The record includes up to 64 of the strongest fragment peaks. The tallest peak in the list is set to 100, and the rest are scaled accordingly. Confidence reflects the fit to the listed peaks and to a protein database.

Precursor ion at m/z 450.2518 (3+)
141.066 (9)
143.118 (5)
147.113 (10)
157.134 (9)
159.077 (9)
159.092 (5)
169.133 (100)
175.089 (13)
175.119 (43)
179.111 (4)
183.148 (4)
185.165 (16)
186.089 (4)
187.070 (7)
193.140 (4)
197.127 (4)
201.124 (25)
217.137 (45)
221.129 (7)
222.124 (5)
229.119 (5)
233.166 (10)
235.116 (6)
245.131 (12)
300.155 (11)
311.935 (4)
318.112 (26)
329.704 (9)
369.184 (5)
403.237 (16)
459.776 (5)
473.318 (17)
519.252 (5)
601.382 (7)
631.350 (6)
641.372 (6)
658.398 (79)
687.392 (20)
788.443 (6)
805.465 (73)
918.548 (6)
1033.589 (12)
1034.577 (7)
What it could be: {"LMADIFGQIK(+57.02)R": "70%"}
Neutral mass: 1347.734 Da
Peak annotations: y5 at 658.398, y6 at 805.465, a2 at 217.137, y1 at 175.119, internal MAD at 318.112, internal DI-CO at 201.124, y3 at 473.318, y6²⁺ at 403.237, b2 at 245.131, y8 at 1033.589, internal ADI at 300.155, internal AD-CO at 159.077, y5²⁺ at 329.704, y4 at 601.382, internal AD at 187.070, y5-NH3 at 641.372, y7 at 918.548, y6-NH3 at 788.443, y7²⁺ at 459.776, internal DI at 229.119

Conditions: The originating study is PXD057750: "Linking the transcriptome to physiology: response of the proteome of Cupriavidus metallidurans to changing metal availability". In terms of species, the sample is from Cupriavidus metallidurans CH34. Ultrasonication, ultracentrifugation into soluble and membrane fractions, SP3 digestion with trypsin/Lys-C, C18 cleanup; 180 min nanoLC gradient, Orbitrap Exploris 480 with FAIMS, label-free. Conditions of this sample: medium: Tris-buffered mineral salt medium with sodium gluconate. Protease used: trypsin. Acquisition: HCD on Orbitrap Exploris 480.